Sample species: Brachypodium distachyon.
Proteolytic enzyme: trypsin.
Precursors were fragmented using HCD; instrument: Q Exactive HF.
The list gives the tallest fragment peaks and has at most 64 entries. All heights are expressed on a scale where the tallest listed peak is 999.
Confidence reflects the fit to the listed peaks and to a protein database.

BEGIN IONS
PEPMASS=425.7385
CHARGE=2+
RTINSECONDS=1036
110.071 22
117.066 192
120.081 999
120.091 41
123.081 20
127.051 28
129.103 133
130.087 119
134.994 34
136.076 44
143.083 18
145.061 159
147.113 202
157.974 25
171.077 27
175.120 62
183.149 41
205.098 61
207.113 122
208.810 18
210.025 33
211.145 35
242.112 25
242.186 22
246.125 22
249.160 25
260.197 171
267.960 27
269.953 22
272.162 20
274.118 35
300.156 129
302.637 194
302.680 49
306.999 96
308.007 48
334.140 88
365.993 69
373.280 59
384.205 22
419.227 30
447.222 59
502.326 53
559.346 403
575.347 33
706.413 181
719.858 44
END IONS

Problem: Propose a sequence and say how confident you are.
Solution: GSFGEILK
Estimated confidence: 99%
Runners-up: -

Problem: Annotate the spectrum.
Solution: [(117.07, "a2"), (120.08, "imm F"), (127.05, "b2-H2O"), (129.10, "y1-H2O"), (130.09, "y1-NH3"), (145.06, "b2"), (147.11, "y1"), (205.10, "internal FG"), (242.19, "y2-H2O"), (260.20, "y2"), (274.12, "b3-H2O"), (300.16, "internal GEI"), (334.14, "internal FGE"), (373.28, "y3"), (447.22, "internal FGEI"), (502.33, "y4"), (559.35, "y5"), (706.41, "y6")]

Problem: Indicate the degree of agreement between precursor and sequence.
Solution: The m/z should be 425.7371 in theory, so the error is +3.3 ppm.